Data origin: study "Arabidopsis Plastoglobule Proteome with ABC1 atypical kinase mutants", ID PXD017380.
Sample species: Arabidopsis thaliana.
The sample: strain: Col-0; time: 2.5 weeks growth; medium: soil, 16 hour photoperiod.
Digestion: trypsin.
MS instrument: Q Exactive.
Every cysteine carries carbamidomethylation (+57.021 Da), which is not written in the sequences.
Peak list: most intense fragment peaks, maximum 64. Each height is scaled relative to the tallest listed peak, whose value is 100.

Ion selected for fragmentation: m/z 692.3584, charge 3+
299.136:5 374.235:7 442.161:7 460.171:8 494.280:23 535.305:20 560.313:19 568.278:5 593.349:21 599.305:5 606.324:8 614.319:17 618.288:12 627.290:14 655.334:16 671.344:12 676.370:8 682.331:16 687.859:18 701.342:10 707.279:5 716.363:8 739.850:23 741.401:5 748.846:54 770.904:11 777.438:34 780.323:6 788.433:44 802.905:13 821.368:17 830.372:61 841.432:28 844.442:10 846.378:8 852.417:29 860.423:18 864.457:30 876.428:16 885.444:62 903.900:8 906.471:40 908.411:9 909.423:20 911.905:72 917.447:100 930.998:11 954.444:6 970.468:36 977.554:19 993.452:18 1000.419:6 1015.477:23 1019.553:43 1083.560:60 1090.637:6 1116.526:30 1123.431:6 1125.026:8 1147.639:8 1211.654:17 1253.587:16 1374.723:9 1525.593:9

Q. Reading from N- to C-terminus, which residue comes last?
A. Arginine, symbol R.

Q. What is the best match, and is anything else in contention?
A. LKNDTEYKLETM(ox)VGVYR
Certainty: 99%

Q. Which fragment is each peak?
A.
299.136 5 ?
374.235 7 ?
442.161 7 ?
460.171 8 internal NDTE
494.280 23 y4
535.305 20 ?
560.313 19 ?
568.278 5 ?
593.349 21 y5
599.305 5 ?
606.324 8 y10(2+)
614.319 17 ?
618.288 12 ?
627.290 14 ?
655.334 16 ?
671.344 12 ?
676.370 8 ?
682.331 16 ?
687.859 18 y11(2+)
701.342 10 b6
707.279 5 ?
716.363 8 ?
739.850 23 ?
741.401 5 ?
748.846 54 ?
770.904 11 y13-64(2+)
777.438 34 ?
780.323 6 ?
788.433 44 ?
802.905 13 y13(2+)
821.368 17 ?
830.372 61 ?
841.432 28 y7
844.442 10 ?
846.378 8 ?
852.417 29 ?
860.423 18 y14(2+)
864.457 30 ?
876.428 16 ?
885.444 62 y15-64(2+)
903.900 8 ?
906.471 40 y8-64
908.411 9 ?
909.423 20 ?
911.905 72 ?
917.447 100 y15(2+)
930.998 11 ?
954.444 6 ?
970.468 36 y8
977.554 19 ?
993.452 18 ?
1000.419 6 ?
1015.477 23 ?
1019.553 43 ?
1083.560 60 y9
1090.637 6 ?
1116.526 30 ?
1123.431 6 ?
1125.026 8 ?
1147.639 8 ?
1211.654 17 y10
1253.587 16 ?
1374.723 9 y11
1525.593 9 ?

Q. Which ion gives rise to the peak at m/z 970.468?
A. Peak at m/z 970.468, assigned y8: the last 8 residues (ETMVGVYR), charge 1+.

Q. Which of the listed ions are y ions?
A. y4, y5, y7, y8, y9, y10, y11, y13, y14 and y15.